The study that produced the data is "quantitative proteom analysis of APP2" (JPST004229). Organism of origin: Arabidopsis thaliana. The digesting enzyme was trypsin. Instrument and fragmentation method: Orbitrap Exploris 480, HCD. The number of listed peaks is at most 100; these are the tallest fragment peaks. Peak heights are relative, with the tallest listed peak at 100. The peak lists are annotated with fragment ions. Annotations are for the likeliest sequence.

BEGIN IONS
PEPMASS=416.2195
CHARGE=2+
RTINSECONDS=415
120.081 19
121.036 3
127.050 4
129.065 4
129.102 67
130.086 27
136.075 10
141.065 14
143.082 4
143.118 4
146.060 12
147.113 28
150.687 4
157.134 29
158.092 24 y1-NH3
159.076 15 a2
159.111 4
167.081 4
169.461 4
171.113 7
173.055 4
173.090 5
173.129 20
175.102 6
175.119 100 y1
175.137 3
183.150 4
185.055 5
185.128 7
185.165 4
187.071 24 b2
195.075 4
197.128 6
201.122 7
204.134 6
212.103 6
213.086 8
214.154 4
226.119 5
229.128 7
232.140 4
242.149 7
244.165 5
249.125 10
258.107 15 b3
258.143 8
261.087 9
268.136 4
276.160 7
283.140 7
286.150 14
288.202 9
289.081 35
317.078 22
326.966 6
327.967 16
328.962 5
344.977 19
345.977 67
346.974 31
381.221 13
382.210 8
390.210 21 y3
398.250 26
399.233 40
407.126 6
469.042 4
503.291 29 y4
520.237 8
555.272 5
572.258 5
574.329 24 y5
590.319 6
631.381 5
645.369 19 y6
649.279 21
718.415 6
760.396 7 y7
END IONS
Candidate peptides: {"ADAALTNR": 0.99}
Mods: none; Chemical formula: C33H58N12O13; Precursor mass error: -0.2 ppm; Taxon: Arabidopsis thaliana; Measured neutral mass: 830.424 Da; Order taken from the database: T6-N7